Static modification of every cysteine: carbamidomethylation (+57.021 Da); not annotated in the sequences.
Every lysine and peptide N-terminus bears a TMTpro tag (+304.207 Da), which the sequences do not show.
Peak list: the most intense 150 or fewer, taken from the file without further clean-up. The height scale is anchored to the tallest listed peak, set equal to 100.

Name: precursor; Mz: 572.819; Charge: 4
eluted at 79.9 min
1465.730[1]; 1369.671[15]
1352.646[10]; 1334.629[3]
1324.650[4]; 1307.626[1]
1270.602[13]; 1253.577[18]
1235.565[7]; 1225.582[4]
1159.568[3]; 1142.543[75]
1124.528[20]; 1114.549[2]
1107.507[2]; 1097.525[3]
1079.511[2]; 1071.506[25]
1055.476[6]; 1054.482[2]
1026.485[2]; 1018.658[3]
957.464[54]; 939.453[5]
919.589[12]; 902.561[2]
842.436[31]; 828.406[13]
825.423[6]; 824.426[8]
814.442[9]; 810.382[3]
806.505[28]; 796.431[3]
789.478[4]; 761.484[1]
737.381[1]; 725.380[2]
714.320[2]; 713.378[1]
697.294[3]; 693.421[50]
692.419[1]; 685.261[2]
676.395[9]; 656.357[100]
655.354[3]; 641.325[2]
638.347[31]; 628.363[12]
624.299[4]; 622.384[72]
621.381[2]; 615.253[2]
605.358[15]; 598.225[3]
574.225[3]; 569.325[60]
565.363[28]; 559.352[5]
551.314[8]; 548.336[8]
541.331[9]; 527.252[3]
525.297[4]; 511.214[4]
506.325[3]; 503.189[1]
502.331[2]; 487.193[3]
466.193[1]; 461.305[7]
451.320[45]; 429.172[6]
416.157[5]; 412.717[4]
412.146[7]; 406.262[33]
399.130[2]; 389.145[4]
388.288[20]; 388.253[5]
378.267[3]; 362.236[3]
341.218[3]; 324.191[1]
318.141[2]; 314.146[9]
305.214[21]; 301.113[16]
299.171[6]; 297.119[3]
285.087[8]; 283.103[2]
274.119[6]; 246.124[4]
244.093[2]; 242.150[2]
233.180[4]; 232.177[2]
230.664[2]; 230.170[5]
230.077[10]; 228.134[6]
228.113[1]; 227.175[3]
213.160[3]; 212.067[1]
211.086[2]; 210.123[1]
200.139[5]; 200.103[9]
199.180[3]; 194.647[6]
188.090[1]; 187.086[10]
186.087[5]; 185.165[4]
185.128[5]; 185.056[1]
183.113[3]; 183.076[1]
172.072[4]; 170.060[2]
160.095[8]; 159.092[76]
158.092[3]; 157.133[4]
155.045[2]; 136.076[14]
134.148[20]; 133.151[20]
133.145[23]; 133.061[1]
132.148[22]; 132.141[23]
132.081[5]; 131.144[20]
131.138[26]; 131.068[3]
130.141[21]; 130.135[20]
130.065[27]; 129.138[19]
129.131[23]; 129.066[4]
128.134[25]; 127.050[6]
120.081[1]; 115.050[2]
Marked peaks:
  128.13 tag reporter
  129.07 int. AG
  129.13 tag reporter
  129.14 tag reporter
  130.14 tag reporter
  130.14 tag reporter
  131.14 tag reporter
  131.14 tag reporter
  132.14 tag reporter
  132.15 tag reporter
  133.15 tag reporter
  133.15 tag reporter
  134.15 tag reporter
  136.08 immonium Y
  157.13 int. LA-CO
  158.09 int. NA-CO
  159.09 immonium W
  160.10 immonium W isotope
  172.07 int. GN
  185.13 int. LA
  185.17 int. VI-CO
  186.09 int. NA
  199.18 int. IL-CO
  200.10 int. AQ
  200.14 int. QV-CO
  213.16 int. VI
  227.18 int. IL
  228.13 int. QV
  230.08 int. DN
  242.15 int. LAG
  246.12 int. SW-CO
  274.12 int. SW
  299.17 int. AQV
  301.11 int. DNA
  305.21 tag ion
  314.15 int. NAQ
  341.22 int. QVI
  378.27 a1
  389.15 int. SWD
  406.26 b1
  416.16 int. WDN
  429.17 int. DNAQ
  451.32 y1
  487.19 int. WDNA
  503.19 int. SWDN
  541.33 a2
  548.34 y2-NH3
  551.31 b2-H2O
  565.36 y2
  569.33 b2
  605.36 y3-NH3
  622.38 y3
  628.36 a3
  638.35 b3-H2O
  656.36 b3
  676.40 y4-NH3
  693.42 y4
  789.48 y5-NH3
  806.51 y5
  814.44 a4
  824.43 b4-H2O
  825.42 b4-H2O isotope
  842.44 b4
  902.56 y6-NH3
  919.59 y6
  939.45 b5-H2O
  957.46 b5
  1018.66 y7
  1054.48 b6-NH3
  1071.51 b6
  1114.55 a7
  1124.53 b7-H2O
  1142.54 b7
  1253.58 b8-NH3
  1270.60 b8
  1352.65 b9-NH3
  1369.67 b9
  1465.73 b10-NH3
Best match: TYSWDNAQVILAGNK, probability 99%
Elemental formula: C91[13C]14H164N22[15N]4O30
Share of listed intensity explained: 83%
Bonds covered: 14 of 14
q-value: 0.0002
From protein: Ras-related protein Rab-3C (Rab3c, P62824)
Protein positions: 130-144
Organism: Rattus norvegicus
Order not fixed by the main ion series: none

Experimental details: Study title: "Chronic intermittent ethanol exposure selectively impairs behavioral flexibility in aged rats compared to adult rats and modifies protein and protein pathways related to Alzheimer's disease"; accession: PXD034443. Sample from Rattus norvegicus. Cleavage enzyme: trypsin. The instrument used was Q Exactive HF.